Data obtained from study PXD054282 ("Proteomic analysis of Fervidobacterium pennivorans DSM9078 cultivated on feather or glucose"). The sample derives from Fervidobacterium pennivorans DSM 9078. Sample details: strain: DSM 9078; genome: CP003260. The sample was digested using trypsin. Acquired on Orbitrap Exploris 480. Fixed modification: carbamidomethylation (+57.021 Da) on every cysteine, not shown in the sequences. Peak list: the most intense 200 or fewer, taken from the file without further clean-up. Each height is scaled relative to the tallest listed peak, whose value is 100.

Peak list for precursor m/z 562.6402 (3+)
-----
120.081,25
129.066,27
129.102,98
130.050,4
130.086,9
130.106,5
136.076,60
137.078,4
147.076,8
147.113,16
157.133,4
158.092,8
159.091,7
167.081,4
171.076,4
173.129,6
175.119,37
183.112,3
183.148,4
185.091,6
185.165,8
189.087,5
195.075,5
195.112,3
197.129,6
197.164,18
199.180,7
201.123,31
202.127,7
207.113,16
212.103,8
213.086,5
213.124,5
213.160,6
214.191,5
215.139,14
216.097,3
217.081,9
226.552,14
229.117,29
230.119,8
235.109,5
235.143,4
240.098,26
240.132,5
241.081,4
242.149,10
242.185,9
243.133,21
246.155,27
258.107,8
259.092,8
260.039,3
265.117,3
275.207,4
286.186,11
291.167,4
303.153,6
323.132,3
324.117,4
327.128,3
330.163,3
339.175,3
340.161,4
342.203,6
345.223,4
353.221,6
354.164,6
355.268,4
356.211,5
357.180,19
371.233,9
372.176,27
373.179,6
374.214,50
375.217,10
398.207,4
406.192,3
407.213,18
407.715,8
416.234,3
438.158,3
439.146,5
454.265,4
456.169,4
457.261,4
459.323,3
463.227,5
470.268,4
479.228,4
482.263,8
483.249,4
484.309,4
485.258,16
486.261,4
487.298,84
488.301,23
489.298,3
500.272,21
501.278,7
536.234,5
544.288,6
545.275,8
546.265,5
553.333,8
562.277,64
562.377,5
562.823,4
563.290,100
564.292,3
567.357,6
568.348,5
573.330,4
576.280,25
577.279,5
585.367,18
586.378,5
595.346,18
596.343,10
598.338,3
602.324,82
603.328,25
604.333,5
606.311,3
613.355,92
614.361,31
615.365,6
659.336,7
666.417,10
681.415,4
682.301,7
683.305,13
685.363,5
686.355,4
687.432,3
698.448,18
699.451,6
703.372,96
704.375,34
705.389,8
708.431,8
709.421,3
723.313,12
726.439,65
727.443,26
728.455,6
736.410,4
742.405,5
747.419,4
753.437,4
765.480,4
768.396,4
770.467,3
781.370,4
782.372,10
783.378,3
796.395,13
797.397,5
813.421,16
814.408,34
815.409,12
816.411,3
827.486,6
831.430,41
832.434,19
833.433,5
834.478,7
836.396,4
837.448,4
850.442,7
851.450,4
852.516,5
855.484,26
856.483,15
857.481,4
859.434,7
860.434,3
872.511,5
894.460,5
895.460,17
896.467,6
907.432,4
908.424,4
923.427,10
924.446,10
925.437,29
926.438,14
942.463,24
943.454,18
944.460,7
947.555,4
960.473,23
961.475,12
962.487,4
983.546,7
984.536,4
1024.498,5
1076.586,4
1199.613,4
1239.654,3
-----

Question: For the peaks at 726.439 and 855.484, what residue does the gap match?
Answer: The two peaks differ by 129.045; this matches glutamate (E), residue mass 129.043.

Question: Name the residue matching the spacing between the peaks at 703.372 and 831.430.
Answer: The difference is 128.058, which corresponds to glutamine (Q), residue mass 128.059.

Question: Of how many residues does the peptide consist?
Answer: The peptide is 14 residues long.

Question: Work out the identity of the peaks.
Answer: 175.119 y1, 246.155 y2, 374.214 y3, 487.298 y4, 602.324 y5, 703.372 y6, 831.430 y7, 960.473 y8, 242.185 b2, 500.272 b4, 613.355 b5, 726.439 b6, 855.484 b7, 983.546 b8, 1199.613 b10, 158.092 y1-NH3, 470.268 y4-NH3, 685.363 y6-H2O, 813.421 y7-H2O, 814.408 y7-NH3, 407.213 y7-H2O++, 942.463 y8-H2O, 943.454 y8-NH3, 353.221 b3-H2O, 482.263 b4-H2O, 483.249 b4-NH3, 595.346 b5-H2O, 708.431 b6-H2O, 214.191 a2, 698.448 a6, 827.486 a7, 189.087 internal TD-CO, 215.139 internal LE-CO, 217.081 internal TD, 240.098 internal EQ-H2O, 241.081 internal EE-H2O, 242.149 internal IQ, 243.133 internal LE, 258.107 internal EQ, 259.092 internal EE, 330.163 internal TDI, 354.164 internal LEE-H2O, 372.176 internal LEE, 485.258 internal LEEL, 373.179 internal LEE isotope, 375.217 y3 isotope, 407.715 y7-H2O++ isotope, 486.261 internal LEEL isotope, 488.301 y4 isotope, 501.278 b4 isotope, 603.328 y5 isotope, 604.333 y5 2nd isotope, 614.361 b5 isotope, 615.365 b5 2nd isotope, 699.451 a6 isotope, 704.375 y6 isotope, 727.443 b6 isotope, 815.409 y7-NH3 isotope, 816.411 y7-NH3 2nd isotope, 832.434 y7 isotope, 833.433 y7 2nd isotope, 856.483 b7 isotope, 857.481 b7 2nd isotope, 944.460 y8-NH3 isotope, 961.475 y8 isotope, 962.487 y8 2nd isotope

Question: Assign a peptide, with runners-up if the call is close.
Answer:
  KLEELIEQTDIQAR (confident)
Another precursor seems to contribute: VELVFEDGSK, 2+, precursor 561.79. Ions: 147.113 y1, 229.117 b2, 291.167 y3, 342.203 b3, 406.192 y4, 682.301 y6, 781.370 y7, 894.460 y8